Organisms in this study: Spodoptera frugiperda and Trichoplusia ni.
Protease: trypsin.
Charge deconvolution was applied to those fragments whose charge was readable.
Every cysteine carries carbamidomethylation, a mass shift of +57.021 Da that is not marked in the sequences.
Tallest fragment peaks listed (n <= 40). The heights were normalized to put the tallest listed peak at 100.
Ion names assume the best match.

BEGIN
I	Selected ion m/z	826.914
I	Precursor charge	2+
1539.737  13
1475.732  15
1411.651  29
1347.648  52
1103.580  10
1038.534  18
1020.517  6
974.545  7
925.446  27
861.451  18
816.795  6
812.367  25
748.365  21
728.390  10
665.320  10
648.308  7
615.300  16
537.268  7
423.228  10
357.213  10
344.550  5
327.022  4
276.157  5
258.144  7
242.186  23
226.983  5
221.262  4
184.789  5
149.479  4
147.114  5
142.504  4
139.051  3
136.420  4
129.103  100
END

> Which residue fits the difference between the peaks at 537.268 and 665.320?
With a residue mass of 128.059, glutamine (Q) matches the gap of 128.052.

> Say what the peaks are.
m/z 147.114: y1
m/z 276.157: y2
m/z 423.228: y3
m/z 537.268: y4
m/z 665.320: y5
m/z 812.367: y6
m/z 925.446: y7
m/z 1038.534: y8
m/z 1411.651: y11
m/z 1539.737: y12
m/z 242.186: b2
m/z 357.213: b3
m/z 615.300: b5
m/z 728.390: b6
m/z 129.103: y1-H2O
m/z 258.144: y2-H2O
m/z 648.308: y5-NH3
m/z 748.365: y6-CH4SO
m/z 861.451: y7-CH4SO
m/z 1020.517: y8-H2O
m/z 1103.580: y9-CH4SO
m/z 1347.648: y11-CH4SO

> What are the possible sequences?
1) LKDEELLM[+15.9949]QNFEK | high, 99%

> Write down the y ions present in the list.
y1, y2, y3, y4, y5, y6, y7, y8, y11 and y12.

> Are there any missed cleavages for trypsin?
The peptide has 1, after K2.